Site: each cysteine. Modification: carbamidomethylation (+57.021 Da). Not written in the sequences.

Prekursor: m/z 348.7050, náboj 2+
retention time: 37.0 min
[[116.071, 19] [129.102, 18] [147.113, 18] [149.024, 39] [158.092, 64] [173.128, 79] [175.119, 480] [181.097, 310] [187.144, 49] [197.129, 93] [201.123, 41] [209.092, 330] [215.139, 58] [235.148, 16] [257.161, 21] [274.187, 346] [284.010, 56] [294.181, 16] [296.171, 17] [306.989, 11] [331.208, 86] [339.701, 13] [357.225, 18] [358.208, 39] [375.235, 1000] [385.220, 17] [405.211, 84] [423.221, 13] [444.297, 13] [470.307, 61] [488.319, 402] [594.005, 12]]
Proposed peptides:
  (pyro)-QPITVR (secure)
Chemical formula: C31H53N9O9; Explained intensity: 92%; From protein: Protein arginine N-methyltransferase 5 (PRMT5, O14744); Organism: Homo sapiens
Identified fragments: 158.092 -> y1-NH3; 173.128 -> internal TV-CO; 175.119 -> y1; 181.097 -> a2; 187.144 -> internal IT-CO; 197.129 -> internal IT-H2O; 201.123 -> internal TV; 209.092 -> b2; 215.139 -> internal IT; 257.161 -> y2-NH3; 274.187 -> y2; 294.181 -> a3; 339.701 -> parent-H2O 2+; 357.225 -> y3-H2O; 358.208 -> y3-NH3; 375.235 -> y3; 405.211 -> b4-H2O; 423.221 -> b4; 470.307 -> y4-H2O; 488.319 -> y4

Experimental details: The sample material stems from Homo sapiens. The peptides come from proteins digested with trypsin. Peptide fragmentation: HCD.